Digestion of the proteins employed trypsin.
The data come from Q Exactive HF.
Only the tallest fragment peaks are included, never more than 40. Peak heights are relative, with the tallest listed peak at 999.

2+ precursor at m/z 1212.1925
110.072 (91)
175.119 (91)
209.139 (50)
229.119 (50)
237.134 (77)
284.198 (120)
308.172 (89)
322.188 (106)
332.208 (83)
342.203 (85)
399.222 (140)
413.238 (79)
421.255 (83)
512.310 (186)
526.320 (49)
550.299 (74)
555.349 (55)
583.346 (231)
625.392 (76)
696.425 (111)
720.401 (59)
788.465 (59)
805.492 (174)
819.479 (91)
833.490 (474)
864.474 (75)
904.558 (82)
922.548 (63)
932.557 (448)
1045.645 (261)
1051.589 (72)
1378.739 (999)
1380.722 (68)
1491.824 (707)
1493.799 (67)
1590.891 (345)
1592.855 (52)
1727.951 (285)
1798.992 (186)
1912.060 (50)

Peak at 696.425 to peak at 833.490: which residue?
The interval measures 137.065 and matches histidine (H), residue mass 137.059.

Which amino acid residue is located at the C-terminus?
Residue: arginine (R).

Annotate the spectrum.
y(11) 1378.739; y(12) 1491.824; b(8) 833.490; b(9) 932.557; y(13) 1590.891; y(14) 1727.951; b(10) 1045.645; b(5) 512.310; y(15) 1798.992; a(8) 805.492; internal-GIVE 399.222; b(3) 284.198; b(7) 696.425; y(2) 322.188; Imm-H 110.072; y(1) 175.119; internal-AHV 308.172; internal-IVE 342.203; internal-LAHV 421.255; a(9) 904.558; internal-VELA 413.238; internal-HV 237.134; b(6) 625.392; y(14)(2+) 864.474; y(8) 1051.589; y(7) 922.548; y(16) 1912.060; internal-VE 229.119; internal-HV-CO 209.139

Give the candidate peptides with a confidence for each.
IGIVELAHVLPTEENFLLLFR
Chance of being right: 99%

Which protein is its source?
Calbindin (CALB1, P05937), residues 73 to 93.